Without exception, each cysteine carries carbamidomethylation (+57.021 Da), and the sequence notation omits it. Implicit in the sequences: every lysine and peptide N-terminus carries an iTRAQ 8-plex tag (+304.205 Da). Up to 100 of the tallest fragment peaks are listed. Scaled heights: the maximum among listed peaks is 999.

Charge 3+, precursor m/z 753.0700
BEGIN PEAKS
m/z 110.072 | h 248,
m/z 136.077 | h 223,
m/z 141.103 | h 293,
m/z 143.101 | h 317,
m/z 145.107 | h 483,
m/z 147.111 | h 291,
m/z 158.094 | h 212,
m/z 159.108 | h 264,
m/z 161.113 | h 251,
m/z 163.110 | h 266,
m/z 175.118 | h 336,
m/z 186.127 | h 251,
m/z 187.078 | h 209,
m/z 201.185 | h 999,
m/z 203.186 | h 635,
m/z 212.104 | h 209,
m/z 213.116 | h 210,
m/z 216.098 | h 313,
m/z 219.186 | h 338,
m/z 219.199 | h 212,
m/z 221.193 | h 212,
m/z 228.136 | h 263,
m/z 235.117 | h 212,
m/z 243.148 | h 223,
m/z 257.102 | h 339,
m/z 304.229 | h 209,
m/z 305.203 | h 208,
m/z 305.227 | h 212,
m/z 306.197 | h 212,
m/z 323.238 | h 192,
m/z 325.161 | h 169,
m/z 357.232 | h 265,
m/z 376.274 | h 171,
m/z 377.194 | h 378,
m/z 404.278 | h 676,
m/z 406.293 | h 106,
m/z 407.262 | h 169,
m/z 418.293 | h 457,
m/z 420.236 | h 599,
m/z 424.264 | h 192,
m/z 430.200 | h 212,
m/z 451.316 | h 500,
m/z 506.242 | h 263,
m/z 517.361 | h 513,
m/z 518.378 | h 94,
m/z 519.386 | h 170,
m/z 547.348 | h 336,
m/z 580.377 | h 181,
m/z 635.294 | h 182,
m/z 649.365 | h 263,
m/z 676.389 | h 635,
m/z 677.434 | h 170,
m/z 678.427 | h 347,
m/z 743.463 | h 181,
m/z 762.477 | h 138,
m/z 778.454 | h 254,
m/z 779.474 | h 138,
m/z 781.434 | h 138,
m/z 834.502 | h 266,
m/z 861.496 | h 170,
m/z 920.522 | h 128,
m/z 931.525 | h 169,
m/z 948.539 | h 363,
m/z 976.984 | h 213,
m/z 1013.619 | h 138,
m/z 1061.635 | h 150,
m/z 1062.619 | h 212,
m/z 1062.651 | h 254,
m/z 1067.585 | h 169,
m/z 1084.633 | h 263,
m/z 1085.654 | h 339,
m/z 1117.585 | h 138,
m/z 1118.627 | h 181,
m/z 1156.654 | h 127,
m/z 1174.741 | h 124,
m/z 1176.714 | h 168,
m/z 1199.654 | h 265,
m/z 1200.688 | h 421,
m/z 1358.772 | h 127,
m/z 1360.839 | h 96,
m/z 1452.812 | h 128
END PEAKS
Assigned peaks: 175.118 -> y1+ +R, 377.194 -> y3+ +MA, 506.242 -> y4+ +E, 635.294 -> y5+ +E, 1067.585 -> y6+ +K, 418.293 -> b1+ +L, 547.348 -> b2+ +E, 676.389 -> b3+ +E, 158.094 -> y1-NH3+
Best candidate: LEEEGQSLKEEMAR (strong)
PTMs: only the fixed ones | Formula: C81[13C]14H161N25[15N]2O33S | Mass error: +0.0 ppm | Share of listed intensity explained: 14% | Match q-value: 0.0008 | Source protein: Glial fibrillary acidic protein (Gfap, P47819) | Species: Rattus norvegicus | Precursor neutral mass: 2256.188 Da | Residues whose order the peaks leave open: E4-L8, M12-A13

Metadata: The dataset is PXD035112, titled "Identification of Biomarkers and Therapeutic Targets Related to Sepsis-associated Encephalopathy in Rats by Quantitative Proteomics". The material is from Rattus norvegicus. Conditions of this sample: strain: Sprague-Dawley; material: whole brain tissue; time: 24 h after surgery; mixed groups: cecal ligation and puncture sepsis and sham surgery. The proteins were cleaved with trypsin. Data acquired on TripleTOF 5600.